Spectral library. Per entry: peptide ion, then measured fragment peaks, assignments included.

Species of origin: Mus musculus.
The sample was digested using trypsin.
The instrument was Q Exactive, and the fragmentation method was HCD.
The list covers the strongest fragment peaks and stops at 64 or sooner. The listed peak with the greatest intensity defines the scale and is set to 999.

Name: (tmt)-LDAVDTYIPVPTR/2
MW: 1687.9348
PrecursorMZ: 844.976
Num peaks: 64
110.072 30
112.087 45 imm R-NH3
115.087 38
116.071 40
136.076 172 imm Y
158.092 73 y1-NH3
169.134 84 internal-PV-CO
171.113 84 internal-AV
175.119 297 y1
176.160 62
181.097 56 internal-PT-H2O
186.153 50
188.160 101
197.128 48 internal-PV
198.124 28
199.108 117 internal-PT
216.134 79
217.119 28
229.165 28
230.170 999 tag ion
255.145 26
259.140 84 y2-NH3
265.119 29 internal-TY
295.176 27
311.183 26
313.187 97
315.259 241 a1
338.182 46
343.254 254 b1
356.193 462 y3-NH3
360.280 34
362.134 32
373.219 212 y3
376.276 38
386.296 44
422.735 31
458.281 959 b2
501.324 42 a3
529.319 312 b3
552.313 78 y5-NH3
569.341 311 y5
600.392 71 a4
628.387 192 b4
682.425 55 y6
743.414 424 b5
800.438 37
822.957 29
826.450 124 b6-H2O
902.509 82
946.536 571 y8
963.498 41
979.530 67 a7
989.513 114 b7-H2O
1007.525 219 b7
1061.562 88 y9
1120.610 117 b8
1160.633 46 y10
1231.668 183 y11
1346.697 97 y12
1460.781 37
1513.784 26
1514.790 29
1530.819 52
1531.819 134
ID confidence: confident